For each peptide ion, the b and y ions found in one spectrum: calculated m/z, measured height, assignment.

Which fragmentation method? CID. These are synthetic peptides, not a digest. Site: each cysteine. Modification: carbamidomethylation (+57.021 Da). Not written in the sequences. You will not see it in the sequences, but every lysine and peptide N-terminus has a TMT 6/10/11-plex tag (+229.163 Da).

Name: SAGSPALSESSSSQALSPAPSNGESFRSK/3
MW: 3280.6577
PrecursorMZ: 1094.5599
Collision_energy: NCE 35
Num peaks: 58
317.20 3 b1
376.28 7 y1
383.74 2 y4++
388.24 6 b2
427.26 10 y5++
445.26 10 b3
463.31 8 y2
491.78 1 y6++
520.29 5 y7++
532.29 34 b4
577.31 5 y8++
619.41 5 y3
620.83 4 y9++
629.35 2 b5
669.35 60 y10++
700.38 45 b6
704.87 6 y11++
753.40 85 y12++
766.48 4 y4
796.92 64 y13++
813.47 57 b7
853.51 32 y5
888.98 26 y15++
900.50 21 b8
953.01 7 y16++
982.55 5 y6
996.52 13 y17++
1029.54 45 b9
1039.57 17 y7
1083.55 4 y19++
1116.57 18 b10
1127.07 25 y20++
1153.62 6 y8
1191.59 7 y21++
1203.61 12 b11
1235.11 27 y22++
1240.65 7 y9
1290.64 10 b12
1291.65 16 y23++
1327.17 2 y24++
1337.70 60 y10
1375.69 42 y25++
1377.67 10 b13
1408.74 11 y11
1410.19 9 b27++
1419.21 4 y26++
1447.72 13 y27++
1453.70 2 b28++
1483.24 5 y28++
1505.79 100 y12
1576.77 17 b15
1592.82 44 y13
1689.85 21 b16
1705.91 10 y14
1776.94 21 y15
1905.00 2 y16
1944.97 8 b19
1992.03 2 y17

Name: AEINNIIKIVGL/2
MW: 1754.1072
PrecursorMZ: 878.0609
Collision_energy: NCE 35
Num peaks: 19
301.21 3 b1
430.25 13 b2
543.33 6 b3
657.38 6 b4
677.93 100 b8++
734.47 77 b9++
758.53 13 y5
771.42 13 b5
784.00 98 b10++
812.51 29 b11++
871.62 3 y6
884.50 12 b6
984.70 4 y7
997.59 13 b7
1098.74 5 y8
1212.79 9 y9
1325.87 7 y10
1354.85 1 b8
1454.91 4 y11

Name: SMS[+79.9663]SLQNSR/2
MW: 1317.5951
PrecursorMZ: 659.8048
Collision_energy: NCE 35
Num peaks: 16
262.15 8 y2
317.20 8 b1
376.19 23 y3
448.24 16 b2
501.71 1 y8++
504.25 30 y4
615.24 5 b3
617.34 16 y5
702.27 4 b4
704.37 100 y6
815.36 16 b5
871.37 8 y7
943.42 18 b6
1002.41 2 y8
1057.46 8 b7
1144.49 4 b8